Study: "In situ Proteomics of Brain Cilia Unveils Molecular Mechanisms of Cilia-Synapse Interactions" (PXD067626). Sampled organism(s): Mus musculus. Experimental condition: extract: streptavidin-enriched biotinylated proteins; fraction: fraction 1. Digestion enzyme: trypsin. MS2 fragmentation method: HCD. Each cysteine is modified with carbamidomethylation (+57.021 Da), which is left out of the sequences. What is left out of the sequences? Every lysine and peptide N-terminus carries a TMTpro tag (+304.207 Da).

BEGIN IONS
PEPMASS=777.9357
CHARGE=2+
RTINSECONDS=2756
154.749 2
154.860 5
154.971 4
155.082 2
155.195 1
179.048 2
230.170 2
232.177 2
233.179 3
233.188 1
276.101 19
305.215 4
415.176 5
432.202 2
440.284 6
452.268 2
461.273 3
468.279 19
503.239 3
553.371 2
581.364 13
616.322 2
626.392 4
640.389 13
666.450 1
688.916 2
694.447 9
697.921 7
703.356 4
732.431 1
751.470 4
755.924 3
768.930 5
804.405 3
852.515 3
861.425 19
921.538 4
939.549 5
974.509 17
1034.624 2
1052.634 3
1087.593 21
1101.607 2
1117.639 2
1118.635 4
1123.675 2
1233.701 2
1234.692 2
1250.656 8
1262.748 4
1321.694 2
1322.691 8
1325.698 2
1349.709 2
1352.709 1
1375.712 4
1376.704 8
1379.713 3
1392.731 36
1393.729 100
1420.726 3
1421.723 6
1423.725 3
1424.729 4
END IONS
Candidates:
1) YLLGTSLARPC 0.99
Mods: only the fixed ones
Elemental formula: C63[13C]7H116N16[15N]2O19S
Share of listed intensity explained: 44%
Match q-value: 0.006
Protein match: Argininosuccinate synthase (Ass1, P16460)
Protein positions: 87-97
Peptide ends: one end was not made by the enzyme
Residues the ladder does not order: none
Fragment matches: 1087.593 -> y10 | 468.279 -> b1 | 861.425 -> y8 | 276.101 -> y2 | 974.509 -> y9 | 581.364 -> b2 | 640.389 -> b9++ | 694.447 -> b3 | 440.284 -> a1 | 768.930 -> parent-H2O++ | 415.176 -> y3-NH3 | 939.549 -> b6 | 1262.748 -> b9-NH3 | 703.356 -> y6 | 921.538 -> b6-H2O | 305.215 -> intact tag | 751.470 -> b4 | 804.405 -> y7 | 852.515 -> b5 | 503.239 -> y4 | 1052.634 -> b7 | 1123.675 -> b8 | 688.916 -> b10++ | 179.048 -> y1 | 432.202 -> y3 | 553.371 -> a2 | 616.322 -> y5 | 1034.624 -> b7-H2O | 666.450 -> a3